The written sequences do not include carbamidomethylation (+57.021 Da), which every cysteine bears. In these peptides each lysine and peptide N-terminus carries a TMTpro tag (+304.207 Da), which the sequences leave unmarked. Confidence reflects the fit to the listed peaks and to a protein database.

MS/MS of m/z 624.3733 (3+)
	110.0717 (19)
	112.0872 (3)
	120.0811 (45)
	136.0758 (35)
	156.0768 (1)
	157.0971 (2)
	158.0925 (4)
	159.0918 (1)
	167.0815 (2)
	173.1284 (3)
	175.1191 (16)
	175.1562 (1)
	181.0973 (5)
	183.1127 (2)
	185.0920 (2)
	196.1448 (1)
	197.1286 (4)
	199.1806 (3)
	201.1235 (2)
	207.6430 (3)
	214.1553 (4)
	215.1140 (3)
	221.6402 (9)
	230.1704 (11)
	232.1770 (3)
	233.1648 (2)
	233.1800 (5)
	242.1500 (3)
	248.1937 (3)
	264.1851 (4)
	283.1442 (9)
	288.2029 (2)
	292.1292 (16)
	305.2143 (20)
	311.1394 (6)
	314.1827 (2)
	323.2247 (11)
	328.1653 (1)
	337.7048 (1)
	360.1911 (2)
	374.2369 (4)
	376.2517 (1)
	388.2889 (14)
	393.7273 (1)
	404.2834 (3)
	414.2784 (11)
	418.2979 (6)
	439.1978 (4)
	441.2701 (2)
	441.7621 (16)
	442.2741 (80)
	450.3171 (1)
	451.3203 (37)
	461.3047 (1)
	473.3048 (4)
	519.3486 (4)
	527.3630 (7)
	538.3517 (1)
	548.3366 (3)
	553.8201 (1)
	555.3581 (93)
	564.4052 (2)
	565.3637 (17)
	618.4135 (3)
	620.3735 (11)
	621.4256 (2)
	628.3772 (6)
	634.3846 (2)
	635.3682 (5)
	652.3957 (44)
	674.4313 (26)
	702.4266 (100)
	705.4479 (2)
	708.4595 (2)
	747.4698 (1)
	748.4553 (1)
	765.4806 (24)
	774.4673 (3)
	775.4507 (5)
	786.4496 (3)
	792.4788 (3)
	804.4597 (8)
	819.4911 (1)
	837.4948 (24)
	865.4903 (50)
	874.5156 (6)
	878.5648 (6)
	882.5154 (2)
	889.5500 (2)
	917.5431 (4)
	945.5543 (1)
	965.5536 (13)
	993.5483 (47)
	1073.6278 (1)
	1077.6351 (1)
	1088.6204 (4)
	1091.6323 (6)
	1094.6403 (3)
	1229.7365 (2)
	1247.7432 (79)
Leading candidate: HIFYQILSNK
Certainty: 99%
Not ruled out: nothing close
Mods: only the fixed ones
Chemical formula: C76[13C]14H141N17[15N]4O21
Precursor mass error: +1.0 ppm
Intensity explained: 71%
Bonds covered: 9 of 9
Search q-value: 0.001
Measured neutral mass: 1870.098 Da
Peptide ends: one end was not made by the enzyme
Fragment matches: imm(H) (110.0717), imm(F) (120.0811), imm(Y) (136.0758), internal LS-CO (173.1284), internal LS-H2O (183.1127), internal LS (201.1235), internal QI-CO (214.1553), b1^2+ (221.6402), internal QI (242.1500), internal FY-CO (283.1442), internal YQ (292.1292), tag ion (305.2143), internal FY (311.1394), y4-H2O^2+ (374.2369), a1 (414.2784), internal FYQ (439.1978), b1 (442.2741), y1 (451.3203), a2 (527.3630), y2-NH3 (548.3366), b6^2+ (553.8201), b2 (555.3581), y2 (565.3637), y3-H2O (634.3846), y3-NH3 (635.3682), y3 (652.3957), a3 (674.4313), b3 (702.4266), y4-H2O (747.4698), y4-NH3 (748.4553), y4 (765.4806), a4 (837.4948), b4 (865.4903), y5 (878.5648), a5 (965.5536), b5 (993.5483), b6-H2O (1088.6204)

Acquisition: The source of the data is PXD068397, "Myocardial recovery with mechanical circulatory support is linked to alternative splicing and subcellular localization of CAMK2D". The sample derives from Homo sapiens. The proteins were cleaved with trypsin. The instrument was Q Exactive HF-X. The software merged each recognised isotope cluster into one peak at charge 1.